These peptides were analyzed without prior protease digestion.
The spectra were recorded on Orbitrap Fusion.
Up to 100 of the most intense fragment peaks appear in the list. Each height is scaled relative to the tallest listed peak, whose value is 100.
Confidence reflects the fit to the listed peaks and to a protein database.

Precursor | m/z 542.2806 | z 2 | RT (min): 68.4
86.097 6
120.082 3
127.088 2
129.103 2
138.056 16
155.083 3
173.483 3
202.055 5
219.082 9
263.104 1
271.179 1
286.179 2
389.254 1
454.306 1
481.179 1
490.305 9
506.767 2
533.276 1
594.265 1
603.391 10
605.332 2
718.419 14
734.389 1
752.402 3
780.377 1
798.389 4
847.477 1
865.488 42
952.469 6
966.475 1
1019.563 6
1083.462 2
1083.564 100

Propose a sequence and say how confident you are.
AM(ox)FDLTTRL
How sure: 99%

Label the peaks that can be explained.
y3: 389.254
y4: 490.305
y5: 603.391
y6: 718.419
y7: 865.488
y8²⁺: 506.767
b2: 219.082
b4: 481.179
b5: 594.265
b8: 952.469
y2-NH3: 271.179
y7-H2O: 847.477
b2-CH4SO: 155.083
p-H2O²⁺: 533.276
p: 1083.564
FD internal: 263.104
immonium L/I: 86.097
immonium F: 120.082

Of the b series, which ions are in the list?
b2, b4, b5 and b8.

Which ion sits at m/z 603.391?
You are looking at y5 at m/z 603.391, which corresponds to the last 5 residues (LTTRL), charge 1+.

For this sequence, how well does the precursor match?
The theoretical value, m/z 542.2788, yields a relative error of +3.3 ppm.

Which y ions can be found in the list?
y3, y4, y5, y6, y7 and y8.